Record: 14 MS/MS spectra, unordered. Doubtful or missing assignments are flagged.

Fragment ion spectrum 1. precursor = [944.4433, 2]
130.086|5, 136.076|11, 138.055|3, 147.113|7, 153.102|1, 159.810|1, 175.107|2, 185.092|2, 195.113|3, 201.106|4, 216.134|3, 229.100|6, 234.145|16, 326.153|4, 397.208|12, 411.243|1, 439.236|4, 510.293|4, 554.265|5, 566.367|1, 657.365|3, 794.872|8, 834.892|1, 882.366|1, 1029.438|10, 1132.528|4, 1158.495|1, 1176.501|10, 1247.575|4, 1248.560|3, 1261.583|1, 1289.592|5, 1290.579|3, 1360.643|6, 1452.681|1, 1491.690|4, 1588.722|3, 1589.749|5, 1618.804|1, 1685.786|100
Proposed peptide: TTPPMLDSD(-h2o)GSFFLYSK (toss-up); else TTPPMLDS(-h2o)DGSFFLYSK (long shot); else TTPPMLDSDGS(-h2o)FFLYSK (long shot); else TTPPMLD(-h2o)SDGSFFLYSK (long shot)
Identified fragments (best match): y1 +K (147.113); y2 +S (234.145); y4 +LY (510.293); y5 +F (657.365); y10 (1132.528); y12 +LD (1360.643); y14 +PM (1588.722); y14 2+ (794.872); y15 +P (1685.786); b4 (397.208); b14 (1491.690); y1-NH3 (130.086); y2-H2O (216.134); y15-NH3 2+ (834.892); b2-H2O (185.092); a2 (175.107); int. PP (195.113); int. PM-CO (201.106); int. PM (229.100); int. PPM (326.153); int. PPML (439.236); int. PPMLD (554.265); imm Y (136.076)

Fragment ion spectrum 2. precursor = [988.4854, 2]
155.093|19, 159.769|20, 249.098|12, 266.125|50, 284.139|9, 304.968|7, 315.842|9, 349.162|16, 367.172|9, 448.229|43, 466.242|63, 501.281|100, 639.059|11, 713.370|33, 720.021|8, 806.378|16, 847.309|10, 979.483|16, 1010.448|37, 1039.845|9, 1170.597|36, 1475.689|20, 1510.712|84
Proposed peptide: HQTVPQN(deam)TGGKNPDPWAK (very likely)
Identified fragments: y4 (501.281); y6 +PD (713.370); y11 (1170.597); y14 +PQN(deam) (1510.712); b2 +HQ (266.125); b3 +T (367.172); b4 +V (466.242); b7 +PQN(deam) (806.378); b14 (1475.689); b2-NH3 (249.098); b3-H2O (349.162); b4-H2O (448.229); parent-H2O 2+ (979.483); int. PW (284.139)

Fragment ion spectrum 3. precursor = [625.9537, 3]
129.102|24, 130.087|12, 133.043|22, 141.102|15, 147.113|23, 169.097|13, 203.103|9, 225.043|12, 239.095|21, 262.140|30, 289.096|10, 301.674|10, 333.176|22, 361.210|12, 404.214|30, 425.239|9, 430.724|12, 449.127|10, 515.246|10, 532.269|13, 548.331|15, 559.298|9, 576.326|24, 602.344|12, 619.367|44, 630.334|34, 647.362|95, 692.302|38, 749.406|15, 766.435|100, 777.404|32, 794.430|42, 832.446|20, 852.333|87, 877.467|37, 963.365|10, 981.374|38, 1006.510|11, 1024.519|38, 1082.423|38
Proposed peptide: (cam)-RYKAAFTEC(cam)C(cam)QAADK (toss-up); else RYK(cam)AAFTEC(cam)C(cam)QAADK (long shot)
Identified fragments (best match): y1 +K (147.113); y2 +D (262.140); y3 +A (333.176); y4 +A (404.214); y5 +Q (532.269); y6 +C(cam) (692.302); y7 +C(cam) (852.333); y8 +E (981.374); y9 +T (1082.423); b4 (576.326); b5 +A (647.362); b6 +F (794.430); b8 +TE (1024.519); y1-H2O (129.102); y1-NH3 (130.087); y5-NH3 (515.246); y8-H2O (963.365); b4-NH3 (559.298); b5-NH3 (630.334); b6-NH3 (777.404); b7-H2O (877.467); b8-H2O (1006.510); a4 (548.331); a5 (619.367); a6 (766.435); int. C(cam)Q (289.096); int. C(cam)C(cam)Q (449.127); imm C(cam) (133.043)

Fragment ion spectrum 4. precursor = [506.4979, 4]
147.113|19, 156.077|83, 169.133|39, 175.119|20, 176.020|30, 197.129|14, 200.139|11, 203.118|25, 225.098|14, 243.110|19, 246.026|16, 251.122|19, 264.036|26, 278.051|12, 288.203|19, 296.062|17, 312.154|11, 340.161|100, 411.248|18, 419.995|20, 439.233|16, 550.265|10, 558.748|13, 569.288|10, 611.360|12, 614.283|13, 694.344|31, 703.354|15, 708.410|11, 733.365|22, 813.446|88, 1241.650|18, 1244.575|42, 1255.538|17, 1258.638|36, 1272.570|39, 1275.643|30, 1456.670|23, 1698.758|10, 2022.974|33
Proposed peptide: KPVDEYKDC(cam)HLAQVPSH (near certain)
Identified fragments: y1 +H (156.077); y2 +S (243.110); y3 +P (340.161); y4 +V (439.233); y14 (1698.758); b5 (569.288); b10 (1272.570); b12 +LA (1456.670); y2-H2O (225.098); y5-NH3 (550.265); b10-NH3 (1255.538); a10 (1244.575); parent (2022.974); int. PVD (312.154)

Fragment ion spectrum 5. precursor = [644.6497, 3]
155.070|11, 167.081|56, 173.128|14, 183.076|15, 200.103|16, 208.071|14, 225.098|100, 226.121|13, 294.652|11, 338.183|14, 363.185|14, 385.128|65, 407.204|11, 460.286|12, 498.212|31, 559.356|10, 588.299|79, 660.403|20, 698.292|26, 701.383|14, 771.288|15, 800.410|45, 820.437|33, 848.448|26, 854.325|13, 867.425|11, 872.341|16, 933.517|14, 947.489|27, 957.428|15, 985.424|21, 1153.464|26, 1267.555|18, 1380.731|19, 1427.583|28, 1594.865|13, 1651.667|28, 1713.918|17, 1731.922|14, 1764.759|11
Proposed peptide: AQGFTEDTIVFLPQTDK and a sodium ion in place of a proton (+21.982 Da), position not fixed by the fragments (very likely)
Identified fragments: y3 +TDK (363.185); y5 +PQ (588.299); y5 2+ (294.652); y6 +L (701.383); y7 +F (848.448); b2 +AQ (200.103); b7 (771.288); b8 +T (872.341); b9 +I (985.424); b2-NH3 (183.076); b8-H2O (854.325); a9 (957.428)

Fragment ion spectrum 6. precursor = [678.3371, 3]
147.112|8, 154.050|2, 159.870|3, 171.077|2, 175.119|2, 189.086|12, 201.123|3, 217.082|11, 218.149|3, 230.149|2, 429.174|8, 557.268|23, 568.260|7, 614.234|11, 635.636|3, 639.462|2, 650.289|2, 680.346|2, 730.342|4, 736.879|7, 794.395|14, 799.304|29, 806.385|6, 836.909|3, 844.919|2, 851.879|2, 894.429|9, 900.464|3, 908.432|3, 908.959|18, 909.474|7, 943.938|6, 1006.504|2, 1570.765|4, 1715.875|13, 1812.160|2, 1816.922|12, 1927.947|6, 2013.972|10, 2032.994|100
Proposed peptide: SETKDLLFRDDTVC(cam)LAK with a sodium ion in place of a proton (+21.982 Da) (unlocalised) (very likely)
Identified fragments: y1 +K (147.112); y2 +A (218.149); y11 2+ (680.346); y12 2+ +L (736.879); y13 2+ +D (794.395); y14 +K (1715.875); y15 +T (1816.922); y15 2+ (908.959); b2 +SE (217.082); b14 2+ (851.879); b15 2+ +L (908.432); b16 2+ +A (943.938); y2-NH3 (201.123); y13-NH3 (1570.765); y15-NH3 2+ (900.464); y16-H2O (1927.947); a2 (189.086); parent (2032.994)

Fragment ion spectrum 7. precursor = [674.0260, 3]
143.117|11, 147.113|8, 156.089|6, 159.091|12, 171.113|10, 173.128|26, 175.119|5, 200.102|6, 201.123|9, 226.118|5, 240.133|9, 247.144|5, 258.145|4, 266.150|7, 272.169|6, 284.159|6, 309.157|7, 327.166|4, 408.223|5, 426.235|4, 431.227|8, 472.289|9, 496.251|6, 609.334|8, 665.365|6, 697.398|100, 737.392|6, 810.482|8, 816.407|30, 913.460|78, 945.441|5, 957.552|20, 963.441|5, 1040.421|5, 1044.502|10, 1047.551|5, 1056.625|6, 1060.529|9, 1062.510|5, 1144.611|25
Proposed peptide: (cam)-HTVTLKWAKPEYTGGFK (long shot); else H(cam)TVTLKWAKPEYTGGFK (long shot)
Identified fragments (best match): y1 +K (147.113); y4 +GGF (408.223); b4 (496.251); b5 +L (609.334); imm W (159.091)

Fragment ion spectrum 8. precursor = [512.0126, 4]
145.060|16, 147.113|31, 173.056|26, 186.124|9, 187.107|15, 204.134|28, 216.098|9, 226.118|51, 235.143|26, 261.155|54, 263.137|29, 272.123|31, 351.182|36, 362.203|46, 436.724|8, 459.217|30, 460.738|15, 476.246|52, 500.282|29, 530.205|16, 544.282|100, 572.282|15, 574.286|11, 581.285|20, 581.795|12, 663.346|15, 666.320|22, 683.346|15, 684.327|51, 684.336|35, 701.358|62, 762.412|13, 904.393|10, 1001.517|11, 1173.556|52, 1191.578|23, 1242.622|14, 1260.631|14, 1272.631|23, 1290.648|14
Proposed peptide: GDVAFVK(hex)HQTVPQNTGGK (likely)
Identified fragments: y1 +K (147.113); y2 +G (204.134); y3 +G (261.155); y4 +T (362.203); y5 +N (476.246); y7 +PQ (701.358); y7 2+ (351.182); y17 3+ (663.346); b2 +GD (173.056); b3 +V (272.123); y2-H2O (186.124); y2-NH3 (187.107); y5-NH3 (459.217); y7-H2O (683.346); y7-NH3 (684.327); a2 (145.060); int. NT (216.098); int. PQ (226.118)

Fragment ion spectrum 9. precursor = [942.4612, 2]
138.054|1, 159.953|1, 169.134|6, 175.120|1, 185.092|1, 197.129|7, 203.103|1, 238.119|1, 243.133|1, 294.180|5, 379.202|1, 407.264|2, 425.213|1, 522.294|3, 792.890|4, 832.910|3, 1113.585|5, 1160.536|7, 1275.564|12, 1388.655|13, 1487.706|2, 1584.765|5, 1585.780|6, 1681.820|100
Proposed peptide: TTPPVLDSD(-h2o)GSFFLYSR (toss-up); else TTPPVLDS(-h2o)DGSFFLYSR (long shot); else TTPPVLDSDGS(-h2o)FFLYSR (long shot)
Identified fragments (best match): y1 +R (175.120); y3 +YS (425.213); y10 (1160.536); y11 +D (1275.564); y12 +L (1388.655); y13 +V (1487.706); y14 +P (1584.765); y14 2+ (792.890); y15 +P (1681.820); b2 +TT (203.103); y15-NH3 2+ (832.910); b2-H2O (185.092); b4-H2O (379.202); int. PV-CO (169.134); int. PV (197.129); int. PPV (294.180); int. PPVL (407.264); int. PPVLD (522.294); y14 13C (1585.780)

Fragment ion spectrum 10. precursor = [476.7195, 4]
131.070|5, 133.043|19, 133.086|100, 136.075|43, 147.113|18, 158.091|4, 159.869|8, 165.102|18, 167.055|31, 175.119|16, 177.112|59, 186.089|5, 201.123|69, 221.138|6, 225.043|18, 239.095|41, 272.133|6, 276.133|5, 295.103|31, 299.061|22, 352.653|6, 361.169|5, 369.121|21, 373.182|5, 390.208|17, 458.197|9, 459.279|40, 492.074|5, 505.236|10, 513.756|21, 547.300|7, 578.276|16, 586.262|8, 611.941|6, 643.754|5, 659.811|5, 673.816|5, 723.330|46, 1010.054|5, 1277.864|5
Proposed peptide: ADRDQYELLC(cam)LDNTR, carrying a sodium ion in place of a proton (+21.982 Da) at an undetermined site (toss-up)
Identified fragments: y1 +R (175.119); y3 +NT (390.208); y8 2+ (513.756); y9 2+ +E (578.276); y10 2+ +Y (659.811); b4 (458.197); b5 +Q (586.262); y1-NH3 (158.091); y3-NH3 (373.182); y8-NH3 2+ (505.236); imm C(cam) (133.043); imm Y (136.075)

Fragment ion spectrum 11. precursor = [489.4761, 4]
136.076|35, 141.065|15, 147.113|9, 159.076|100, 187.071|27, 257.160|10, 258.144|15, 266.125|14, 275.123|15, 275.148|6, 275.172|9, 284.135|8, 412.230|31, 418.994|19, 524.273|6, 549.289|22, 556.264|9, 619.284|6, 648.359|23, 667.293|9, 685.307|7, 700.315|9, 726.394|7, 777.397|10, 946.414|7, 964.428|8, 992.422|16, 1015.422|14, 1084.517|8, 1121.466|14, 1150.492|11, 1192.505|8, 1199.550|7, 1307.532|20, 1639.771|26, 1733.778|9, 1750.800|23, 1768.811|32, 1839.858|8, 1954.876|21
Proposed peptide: DAEFRHDSGYEVHHQK (near certain)
Identified fragments: y1 +K (147.113); y2 +Q (275.172); y3 +H (412.230); y4 +H (549.289); y4 2+ (275.148); y5 +V (648.359); y6 +E (777.397); y9 +SGY (1084.517); y10 +D (1199.550); y13 +FRH (1639.771); y14 +E (1768.811); y15 +A (1839.858); b2 +DA (187.071); b5 +EFR (619.284); b9 (1015.422); b11 +YE (1307.532); y2-H2O (257.160); y2-NH3 (258.144); y14-H2O (1750.800); a2 (159.076); parent (1954.876); int. HQ (266.125); int. HH (275.123); int. FRHD (556.264); imm Y (136.076)

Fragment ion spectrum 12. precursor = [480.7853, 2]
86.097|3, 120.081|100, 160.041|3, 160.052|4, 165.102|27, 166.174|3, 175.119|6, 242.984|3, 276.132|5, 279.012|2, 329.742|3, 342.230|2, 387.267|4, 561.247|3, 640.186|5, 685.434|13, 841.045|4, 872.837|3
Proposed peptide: FQNALIVR (long shot); else FQNALLVR (long shot)
Identified fragments (best match): y1 +R (175.119); y3 +IV (387.267); y6 +NAL (685.434); b2 +FQ (276.132); imm L/I (86.097); imm F (120.081)

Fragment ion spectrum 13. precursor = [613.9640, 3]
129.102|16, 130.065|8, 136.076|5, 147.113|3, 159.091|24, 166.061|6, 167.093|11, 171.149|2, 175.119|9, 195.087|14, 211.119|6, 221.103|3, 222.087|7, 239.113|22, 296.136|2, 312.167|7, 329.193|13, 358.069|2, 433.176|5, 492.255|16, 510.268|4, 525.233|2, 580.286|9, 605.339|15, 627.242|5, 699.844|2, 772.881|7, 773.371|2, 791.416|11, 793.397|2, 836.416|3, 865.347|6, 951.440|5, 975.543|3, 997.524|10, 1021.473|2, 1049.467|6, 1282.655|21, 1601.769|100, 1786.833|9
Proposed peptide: THGFDGLDLAWLYPGR and a sodium ion in place of a proton (+21.982 Da), position not fixed by the fragments (very likely)
Identified fragments: y1 +R (175.119); y3 +PG (329.193); y4 +Y (492.255); y5 +L (605.339); y6 +W (791.416); y8 +LA (975.543); y11 +GLD(na) (1282.655); y13 2+ +FD (772.881); y14 +G (1601.769); y15 3+ +H (580.286); b2 +TH (239.113); b3 +G (296.136); b8 (865.347); b8 2+ (433.176); b10 +LA (1049.467); b10 2+ (525.233); y3-NH3 (312.167); b2-H2O (221.103); a2 (211.119); a10 (1021.473); int. HG-CO (167.093); int. HG (195.087); imm Y (136.076); imm W (159.091)

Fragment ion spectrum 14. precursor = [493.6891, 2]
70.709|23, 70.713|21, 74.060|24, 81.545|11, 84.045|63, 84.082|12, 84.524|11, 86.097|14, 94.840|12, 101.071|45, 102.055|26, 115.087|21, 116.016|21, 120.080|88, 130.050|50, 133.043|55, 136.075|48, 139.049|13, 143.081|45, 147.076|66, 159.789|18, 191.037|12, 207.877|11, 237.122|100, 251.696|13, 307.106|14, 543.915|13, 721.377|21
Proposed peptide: AAFTEC(cam)C(cam)Q (toss-up)
Identified fragments: y1 +Q (147.076); y2 +C(cam) (307.106); b2 +AA (143.081); y1-NH3 (130.050); a2 (115.087); imm T (74.060); imm E-H2O (84.045); imm Q (101.071); imm E (102.055); imm F (120.080); imm C(cam) (133.043)

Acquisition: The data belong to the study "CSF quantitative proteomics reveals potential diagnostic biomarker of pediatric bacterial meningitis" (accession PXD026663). The specimen is from Homo sapiens. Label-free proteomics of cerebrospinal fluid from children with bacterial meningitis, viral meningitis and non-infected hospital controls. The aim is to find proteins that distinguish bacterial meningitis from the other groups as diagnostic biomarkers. Protein digestion was performed with trypsin. Note that the instrument was Q Exactive. The peak lists were processed by MaxQuant, which moves fragments of known charge to their 1+ m/z.